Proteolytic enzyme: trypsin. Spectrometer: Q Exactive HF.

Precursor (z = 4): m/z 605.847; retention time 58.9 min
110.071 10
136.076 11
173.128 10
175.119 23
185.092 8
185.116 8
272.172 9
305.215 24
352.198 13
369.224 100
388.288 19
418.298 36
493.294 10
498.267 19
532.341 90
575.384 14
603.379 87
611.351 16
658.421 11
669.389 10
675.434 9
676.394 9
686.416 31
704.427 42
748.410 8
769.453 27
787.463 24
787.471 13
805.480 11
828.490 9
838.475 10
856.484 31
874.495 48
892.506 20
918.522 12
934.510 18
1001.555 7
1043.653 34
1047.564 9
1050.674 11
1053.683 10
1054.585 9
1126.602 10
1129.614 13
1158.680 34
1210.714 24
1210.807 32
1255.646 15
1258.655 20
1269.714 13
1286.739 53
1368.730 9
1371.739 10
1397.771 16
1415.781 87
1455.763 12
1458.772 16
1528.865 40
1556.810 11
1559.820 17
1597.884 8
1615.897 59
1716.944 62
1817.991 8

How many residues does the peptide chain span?
Length: 16 residues.

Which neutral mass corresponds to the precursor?
(m/z − 1.00728) × 4 = 2419.359 Da.

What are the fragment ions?
175.12 = y1, 272.17 = y2, 369.22 = y3, 185.12 = y3^2, 498.27 = y4, 611.35 = y5, 1043.65 = y6, 1158.68 = y7, 1286.74 = y8, 1415.78 = y9, 1528.87 = y10, 1615.90 = y11, 1716.94 = y12, 1817.99 = y13, 418.30 = b1, 532.34 = b2, 603.38 = b3, 704.43 = b4, 805.48 = b5, 892.51 = b6, 352.20 = y3-NH3, 1269.71 = y8-NH3, 1397.77 = y9-H2O, 1597.88 = y11-H2O, 686.42 = b4-H2O, 787.46 = b5-H2O, 874.50 = b6-H2O, 575.38 = a3, 675.43 = int(K[TMTpro]IE), 676.39 = int(QDK[TMTpro]), 305.22 = whole tag

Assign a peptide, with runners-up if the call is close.
[TMTpro]-LNATTSLEQDK[TMTpro]IEPPR
Certainty: 99%

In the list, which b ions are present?
b1, b2, b3, b4, b5 and b6.

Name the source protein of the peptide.
Wolframin ER transmembrane glycoprotein (Wfs1, E9PT53), residues 80 to 95.

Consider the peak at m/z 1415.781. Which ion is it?
m/z 1415.781 represents y9, namely the last 9 residues (EQDKIEPPR), charge 1+.